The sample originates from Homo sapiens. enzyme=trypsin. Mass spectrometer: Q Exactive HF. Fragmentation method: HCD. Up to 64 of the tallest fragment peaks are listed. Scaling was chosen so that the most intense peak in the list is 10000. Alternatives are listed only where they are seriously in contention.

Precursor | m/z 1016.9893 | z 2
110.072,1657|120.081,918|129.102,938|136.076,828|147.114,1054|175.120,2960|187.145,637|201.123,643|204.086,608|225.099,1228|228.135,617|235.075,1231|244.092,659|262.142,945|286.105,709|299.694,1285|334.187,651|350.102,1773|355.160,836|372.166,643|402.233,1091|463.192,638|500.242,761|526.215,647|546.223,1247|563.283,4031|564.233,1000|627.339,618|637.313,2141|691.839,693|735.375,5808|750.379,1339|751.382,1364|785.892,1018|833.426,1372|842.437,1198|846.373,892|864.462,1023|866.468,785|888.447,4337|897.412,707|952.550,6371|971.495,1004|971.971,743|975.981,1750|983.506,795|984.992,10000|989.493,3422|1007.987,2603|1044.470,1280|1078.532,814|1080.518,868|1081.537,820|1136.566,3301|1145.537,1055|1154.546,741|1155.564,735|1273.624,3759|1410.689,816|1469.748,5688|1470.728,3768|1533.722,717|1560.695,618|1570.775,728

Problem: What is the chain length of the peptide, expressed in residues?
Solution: 18 residues in total.

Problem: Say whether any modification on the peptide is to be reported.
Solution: Yes, this peptide carries oxidation on M1.

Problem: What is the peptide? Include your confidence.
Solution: M(ox)SDLTPVHFTPLDSSVDR (secure)

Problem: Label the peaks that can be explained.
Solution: 110.072 = imm. H, 120.081 = imm. F, 175.120 = y1+, 235.075 = b2+, 286.105 = b3-CH4SO+, 334.187 = internal-PVH, 350.102 = b3+, 463.192 = b4+, 546.223 = b5-H2O+, 563.283 = y5+, 564.233 = b5+, 637.313 = y11++, 735.375 = y13++, 785.892 = y14++, 833.426 = y15-H2O++, 842.437 = y15++, 888.447 = y8+, 897.412 = b8+, 971.495 = y9-H2O+, 984.992 = precursor-CH4SO++, 989.493 = y9+, 1007.987 = precursor-H2O++, 1044.470 = b9+, 1081.537 = b10-CH4SO+, 1136.566 = y10+, 1145.537 = b10+, 1273.624 = y11+, 1469.748 = y13+, 1570.775 = y14+

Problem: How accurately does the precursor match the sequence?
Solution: Error in ppm: +3.4 (calculated m/z 1016.9859).

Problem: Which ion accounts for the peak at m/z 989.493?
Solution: What appears at m/z 989.493 is y9+, namely the last 9 residues (TPLDSSVDR), charge 1+.

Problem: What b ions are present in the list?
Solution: b2, b3, b4, b5, b8, b9 and b10.